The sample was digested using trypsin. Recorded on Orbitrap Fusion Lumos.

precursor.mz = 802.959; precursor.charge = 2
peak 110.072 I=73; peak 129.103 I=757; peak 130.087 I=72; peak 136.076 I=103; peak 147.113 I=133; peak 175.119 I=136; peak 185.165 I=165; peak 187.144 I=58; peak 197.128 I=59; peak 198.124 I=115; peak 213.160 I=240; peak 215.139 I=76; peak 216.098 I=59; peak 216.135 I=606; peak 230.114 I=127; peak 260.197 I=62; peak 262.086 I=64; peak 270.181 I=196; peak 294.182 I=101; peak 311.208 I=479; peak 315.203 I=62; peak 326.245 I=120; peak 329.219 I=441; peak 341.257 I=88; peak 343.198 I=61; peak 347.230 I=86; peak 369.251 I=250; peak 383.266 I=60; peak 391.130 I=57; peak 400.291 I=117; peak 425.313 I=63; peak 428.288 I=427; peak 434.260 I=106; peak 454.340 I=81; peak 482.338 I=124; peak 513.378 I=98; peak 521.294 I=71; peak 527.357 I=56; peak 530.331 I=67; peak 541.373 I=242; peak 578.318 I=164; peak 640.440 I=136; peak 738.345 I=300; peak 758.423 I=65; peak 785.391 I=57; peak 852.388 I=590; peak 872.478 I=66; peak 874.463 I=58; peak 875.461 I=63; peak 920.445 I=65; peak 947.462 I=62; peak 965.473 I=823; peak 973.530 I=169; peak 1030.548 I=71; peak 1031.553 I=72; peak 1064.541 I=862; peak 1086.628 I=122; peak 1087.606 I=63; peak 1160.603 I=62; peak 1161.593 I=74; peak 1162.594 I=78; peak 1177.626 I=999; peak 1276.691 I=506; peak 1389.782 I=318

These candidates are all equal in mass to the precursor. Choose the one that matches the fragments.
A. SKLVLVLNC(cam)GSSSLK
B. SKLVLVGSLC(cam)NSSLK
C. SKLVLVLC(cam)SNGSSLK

The answer is A. Matched ions (b and y): 18 for A, 14 for B and 15 for C.

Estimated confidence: near certain, 99%
Ions assigned: y1 (147.113) | y2 (260.197) | y3 (347.230) | y4 (434.260) | y5 (521.294) | y6 (578.318) | y7 (738.345) | y8 (852.388) | y9 (965.473) | y10 (1064.541) | y11 (1177.626) | y12 (1276.691) | y13 (1389.782) | b2 (216.135) | b3 (329.219) | b4 (428.288) | b5 (541.373) | b6 (640.440) | y1-H2O (129.103) | y1-NH3 (130.087) | y9-H2O (947.462) | y11-NH3 (1160.603) | b2-H2O (198.124) | b3-H2O (311.208) | a4 (400.291) | a5 (513.378) | int LV-CO (185.165) | int LV (213.160) | int LVL (326.245) | int KLV (341.257) | int LVLV (425.313) | int KLVL (454.340)
Probably co-isolated: ITLNMGVGEAINDKK (2+), giving b2 (215.139) | y8 (874.463) | y9 (973.530) | y10 (1030.548) | y11 (1161.593)